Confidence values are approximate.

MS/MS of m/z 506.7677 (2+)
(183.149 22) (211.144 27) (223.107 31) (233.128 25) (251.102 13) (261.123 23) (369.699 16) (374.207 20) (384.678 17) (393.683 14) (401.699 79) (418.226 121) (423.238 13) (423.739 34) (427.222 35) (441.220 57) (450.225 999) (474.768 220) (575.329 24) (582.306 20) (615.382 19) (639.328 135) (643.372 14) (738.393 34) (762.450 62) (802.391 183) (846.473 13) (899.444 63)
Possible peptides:
#1 IPYGM[+15.9949]RFI - very high, 99%
Modifications: oxidation on M5 | Share of listed intensity explained: 89% | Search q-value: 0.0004 | Source protein: Ras GTPase-activating-like protein IQGAP1 (IQGAP1, P46940) | Protein positions: 1156-1163 | Organism: Homo sapiens | Residues the ladder does not order: M5-F7
Fragment annotation: 582.306 y(4), 639.328 y(5) +G, 802.391 y(6) +Y, 401.699 y(6)(2+), 899.444 y(7) +P, 450.225 y(7)(2+), 211.144 b(2) +IP, 374.207 b(3) +Y, 441.220 b(7)(2+), 575.329 y(5)-CH4SO, 738.393 y(6)-CH4SO, 369.699 y(6)-CH4SO(2+), 418.226 y(7)-CH4SO(2+), 183.149 a(2), 474.768 p-CH4SO(2+), 233.128 internal PY-CO, 261.123 internal PY

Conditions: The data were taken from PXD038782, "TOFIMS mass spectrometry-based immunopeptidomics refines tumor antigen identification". The sample was prepared from Homo sapiens. The sample: extract: HLA ligand immunoaffinity purification; method: Orbitrap Fusion Lumos DDA. Undigested sample; no protease applied. Fragmentation was carried out by CID.